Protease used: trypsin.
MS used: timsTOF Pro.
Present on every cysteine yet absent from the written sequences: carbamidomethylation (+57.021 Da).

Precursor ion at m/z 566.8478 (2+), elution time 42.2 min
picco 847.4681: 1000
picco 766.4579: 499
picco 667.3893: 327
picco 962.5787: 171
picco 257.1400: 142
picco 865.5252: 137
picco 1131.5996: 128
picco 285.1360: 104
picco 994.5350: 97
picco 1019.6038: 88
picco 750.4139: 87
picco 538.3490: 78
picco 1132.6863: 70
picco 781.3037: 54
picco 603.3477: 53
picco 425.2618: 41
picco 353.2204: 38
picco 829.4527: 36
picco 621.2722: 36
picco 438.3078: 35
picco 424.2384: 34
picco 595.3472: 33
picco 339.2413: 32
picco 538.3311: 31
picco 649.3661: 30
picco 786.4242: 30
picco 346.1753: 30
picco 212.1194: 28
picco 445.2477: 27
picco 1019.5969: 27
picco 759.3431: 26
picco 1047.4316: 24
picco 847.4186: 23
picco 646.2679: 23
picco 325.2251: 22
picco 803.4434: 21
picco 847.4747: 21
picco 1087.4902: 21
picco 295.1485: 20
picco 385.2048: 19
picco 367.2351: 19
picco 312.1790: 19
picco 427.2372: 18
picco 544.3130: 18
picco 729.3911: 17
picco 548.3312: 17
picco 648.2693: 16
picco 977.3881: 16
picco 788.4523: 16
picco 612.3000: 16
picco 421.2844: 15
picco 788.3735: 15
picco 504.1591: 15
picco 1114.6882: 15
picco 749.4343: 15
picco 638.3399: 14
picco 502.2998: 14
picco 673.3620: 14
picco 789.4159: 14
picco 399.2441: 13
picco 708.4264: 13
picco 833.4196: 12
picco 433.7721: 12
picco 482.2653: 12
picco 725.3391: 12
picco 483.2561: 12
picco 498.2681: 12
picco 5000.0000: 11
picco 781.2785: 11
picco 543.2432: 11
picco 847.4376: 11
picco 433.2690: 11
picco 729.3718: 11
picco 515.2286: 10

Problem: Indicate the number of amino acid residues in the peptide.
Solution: 10 residues.

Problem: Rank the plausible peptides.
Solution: {"LGPVVEIIHR": "99%"}

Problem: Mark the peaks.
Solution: {"295.1485": "y(2)-NH3", "312.1790": "y(2)", "339.2413": "a(4)", "353.2204": "internal-GPVV", "367.2351": "b(4)", "425.2618": "y(3)", "433.2690": "y(7)++", "538.3490": "y(4)", "595.3472": "b(6)", "667.3893": "y(5)", "708.4264": "b(7)", "749.4343": "y(6)-NH3", "766.4579": "y(6)", "865.5252": "y(7)", "962.5787": "y(8)", "1019.5969": "y(9)", "1132.6863": "p"}
Probably mixed in: HFPFTVIDR, charge 2, m/z 566.30; its peaks: b(2) 285.1360, y(4) 502.2998, y(5) 603.3477, b(6) 729.3718, y(6) 750.4139, y(7) 847.4681, y(8) 994.5350